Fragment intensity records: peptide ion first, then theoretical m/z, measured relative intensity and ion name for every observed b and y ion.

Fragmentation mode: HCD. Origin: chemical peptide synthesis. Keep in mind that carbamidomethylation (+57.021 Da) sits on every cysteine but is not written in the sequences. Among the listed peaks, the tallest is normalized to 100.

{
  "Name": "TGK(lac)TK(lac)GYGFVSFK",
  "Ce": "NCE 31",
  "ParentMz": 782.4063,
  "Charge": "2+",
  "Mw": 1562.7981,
  "mz": [1205.620, 1183.599, 1104.572, 937.463, 904.456, 880.441, 847.435, 703.372, 684.372, 660.356, 627.350, 603.314, 552.790, 480.282, 469.235, 460.240, 424.221, 381.213, 359.193, 294.181, 159.076, 147.113],
  "relInt": [60, 3, 55, 2, 100, 1, 29, 8, 35, 5, 10, 10, 4, 24, 4, 29, 4, 73, 95, 34, 8, 48],
  "ann": ["y10", "b10", "y9", "b8", "y8", "b7", "y7", "y11(2+)", "y6", "b5", "y5", "y10(2+)", "y9(2+)", "y4", "b8(2+)", "b4", "y7(2+)", "y3", "b3", "y2", "b2", "y1"]
}

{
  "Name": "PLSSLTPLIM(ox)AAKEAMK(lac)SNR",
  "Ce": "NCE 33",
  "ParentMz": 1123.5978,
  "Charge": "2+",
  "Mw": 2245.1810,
  "mz": [1748.903, 907.430, 874.955, 498.292, 385.208, 298.176, 211.144, 175.119],
  "relInt": [79, 7, 17, 10, 100, 8, 19, 32],
  "ann": ["y15", "y7", "y15(2+)", "b5", "b4", "b3", "b2", "y1"]
}

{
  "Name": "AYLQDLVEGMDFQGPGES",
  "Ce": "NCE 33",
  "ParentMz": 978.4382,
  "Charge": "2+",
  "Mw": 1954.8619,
  "mz": [1235.561, 1153.447, 1024.404, 989.494, 932.472, 803.430, 721.315, 704.361, 591.277, 574.247, 476.250, 446.188, 389.167, 348.192, 292.114, 235.108, 235.092, 106.050],
  "relInt": [3, 2, 2, 6, 4, 12, 5, 18, 26, 27, 8, 96, 100, 24, 8, 57, 9, 1],
  "ann": ["b11", "y11", "y10", "b9", "b8", "b7", "y7", "b6", "b5", "y6", "b4", "y5", "y4", "b3", "y3", "b2", "y2", "y1"]
}

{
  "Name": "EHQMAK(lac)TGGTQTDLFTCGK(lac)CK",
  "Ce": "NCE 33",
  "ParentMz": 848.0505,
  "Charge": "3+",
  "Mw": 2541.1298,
  "mz": [1457.633, 1241.558, 1200.539, 1113.499, 1012.452, 955.430, 898.409, 797.361, 597.245, 564.281, 557.253, 526.208, 395.167, 267.109, 198.087, 147.113],
  "relInt": [21, 19, 27, 45, 23, 23, 40, 100, 54, 30, 17, 40, 81, 69, 12, 63],
  "ann": ["b13", "b11", "y9", "b10", "b9", "b8", "b7", "b6", "b5", "y4", "b10(2+)", "b4", "b3", "b2", "b3(2+)", "y1"]
}

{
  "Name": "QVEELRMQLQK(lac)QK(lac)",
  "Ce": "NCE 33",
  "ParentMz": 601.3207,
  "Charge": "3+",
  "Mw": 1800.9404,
  "mz": [1127.588, 1014.504, 916.510, 886.445, 788.451, 675.367, 599.304, 547.309, 486.219, 443.726, 394.729, 357.177, 228.134, 110.071],
  "relInt": [5, 15, 24, 12, 100, 81, 6, 92, 30, 18, 5, 6, 3, 4],
  "ann": ["b9", "b8", "y6", "b7", "y5", "y4", "b5", "y3", "b4", "b7(2+)", "y5(2+)", "b3", "b2", "y1(2+)"]
}

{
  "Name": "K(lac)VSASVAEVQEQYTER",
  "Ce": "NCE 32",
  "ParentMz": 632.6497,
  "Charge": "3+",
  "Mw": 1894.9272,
  "mz": [1252.580, 1181.543, 1071.568, 1052.501, 953.432, 943.509, 844.441, 825.374, 746.370, 715.398, 696.331, 644.361, 568.273, 545.293, 477.220, 472.258, 422.724, 413.190, 405.209, 387.224, 358.203, 348.669, 322.684, 304.162, 300.192, 175.119],
  "relInt": [2, 2, 3, 20, 71, 3, 37, 100, 3, 22, 63, 29, 60, 23, 13, 10, 2, 3, 47, 11, 17, 1, 3, 26, 18, 46],
  "ann": ["y10", "y9", "b10", "y8", "y7", "b9", "b8", "y6", "b13(2+)", "b7", "y5", "b6", "y4", "b5", "y7(2+)", "b9(2+)", "b8(2+)", "y6(2+)", "y3", "b3", "b7(2+)", "y5(2+)", "b6(2+)", "y2", "b2", "y1"]
}

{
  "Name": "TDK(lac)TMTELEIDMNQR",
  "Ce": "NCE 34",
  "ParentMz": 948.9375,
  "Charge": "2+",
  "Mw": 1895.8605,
  "mz": [1480.677, 1480.655, 1379.629, 1248.589, 1147.541, 1018.499, 905.415, 776.372, 663.288, 649.286, 548.261, 518.246, 417.198, 303.178, 217.082, 175.119],
  "relInt": [47, 47, 56, 100, 58, 77, 67, 55, 65, 5, 85, 22, 67, 12, 10, 38],
  "ann": ["y12", "b12", "y11", "y10", "y9", "y8", "y7", "y6", "y5", "b5", "y4", "b4", "b3", "y2", "b2", "y1"]
}

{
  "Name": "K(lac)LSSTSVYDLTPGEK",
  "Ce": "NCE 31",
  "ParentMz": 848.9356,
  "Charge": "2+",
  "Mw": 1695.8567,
  "mz": [1496.748, 1383.664, 1296.632, 1209.600, 1108.552, 1021.520, 938.483, 922.452, 775.420, 759.388, 644.361, 634.324, 589.319, 531.277, 511.264, 430.230, 401.239, 380.198, 333.177, 314.207, 276.155, 147.113],
  "relInt": [1, 31, 14, 1, 14, 10, 3, 13, 6, 8, 5, 3, 1, 14, 2, 100, 43, 2, 11, 43, 19, 26],
  "ann": ["y14", "y13", "y12", "y11", "y10", "y9", "b8", "y8", "b7", "y7", "y6", "b11(2+)", "b5", "y5", "y9(2+)", "y4", "b3", "y7(2+)", "y3", "b2", "y2", "y1"]
}

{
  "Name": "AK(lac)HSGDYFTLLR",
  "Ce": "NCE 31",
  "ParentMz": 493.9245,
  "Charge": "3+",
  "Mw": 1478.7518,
  "mz": [1079.479, 978.432, 927.493, 831.363, 812.466, 668.300, 649.403, 553.273, 540.243, 536.277, 502.335, 496.251, 489.719, 409.219, 406.737, 401.287, 334.654, 288.203, 251.671, 201.147, 175.119],
  "relInt": [1, 4, 2, 35, 2, 34, 23, 5, 1, 2, 100, 4, 1, 11, 1, 32, 8, 27, 3, 5, 39],
  "ann": ["b9", "b8", "y7", "b7", "y6", "b6", "y5", "b5", "b9(2+)", "y9(2+)", "y4", "b4", "b8(2+)", "b3", "y6(2+)", "y3", "b6(2+)", "y2", "y4(2+)", "y3(2+)", "y1"]
}

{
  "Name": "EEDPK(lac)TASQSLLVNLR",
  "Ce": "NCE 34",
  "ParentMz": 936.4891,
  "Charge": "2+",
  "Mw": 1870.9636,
  "mz": [1613.886, 1498.859, 1401.806, 1201.690, 1100.642, 1029.605, 942.573, 843.373, 814.515, 749.933, 727.482, 614.398, 501.314, 402.246, 288.203, 259.092, 175.119],
  "relInt": [7, 19, 13, 100, 82, 87, 26, 7, 32, 36, 16, 21, 26, 29, 9, 23, 34],
  "ann": ["y14", "y13", "y12", "y11", "y10", "y9", "y8", "b7", "y7", "y13(2+)", "y6", "y5", "y4", "y3", "y2", "b2", "y1"]
}

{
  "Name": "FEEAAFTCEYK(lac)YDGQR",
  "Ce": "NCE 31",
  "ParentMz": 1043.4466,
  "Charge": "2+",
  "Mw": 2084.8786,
  "mz": [1448.604, 1130.511, 1001.469, 956.382, 840.870, 838.405, 796.351, 724.806, 695.304, 638.289, 548.235, 477.198, 475.226, 406.161, 360.199, 303.178, 277.118, 175.119],
  "relInt": [100, 22, 48, 4, 9, 55, 7, 21, 6, 60, 34, 25, 34, 67, 89, 13, 82, 40],
  "ann": ["b11", "y8", "y7", "b8", "y13(2+)", "y6", "b7", "b11(2+)", "b6", "y5", "b5", "b4", "y4", "b3", "y3", "y2", "b2", "y1"]
}